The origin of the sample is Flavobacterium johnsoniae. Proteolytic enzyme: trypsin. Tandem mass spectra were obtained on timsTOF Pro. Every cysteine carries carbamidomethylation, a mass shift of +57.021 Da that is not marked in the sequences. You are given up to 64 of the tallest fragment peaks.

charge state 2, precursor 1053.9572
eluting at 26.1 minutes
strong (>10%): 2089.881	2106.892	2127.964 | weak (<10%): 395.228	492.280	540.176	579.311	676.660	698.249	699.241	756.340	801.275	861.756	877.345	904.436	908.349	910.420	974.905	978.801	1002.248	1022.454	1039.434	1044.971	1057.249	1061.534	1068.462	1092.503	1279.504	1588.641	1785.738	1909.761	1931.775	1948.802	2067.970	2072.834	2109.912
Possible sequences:
1. SAYM[Oxidation]NDLNNGTDDTSPTFK - 90%
PTMs: oxidation on M4
Chemical formula: C87H131N23O36S
Intensity explained: 55%
Backbone bonds with an ion: 8 of 18
Fragment assignments:
395.228 → y3
492.280 → y4
579.311 → y5
910.420 → y8
1785.738 → y16
1948.802 → y17
974.905 → y17^2
698.249 → b6
1039.434 → b9
1931.775 → y17-NH3
908.349 → b8-NH3
2106.892 → precursor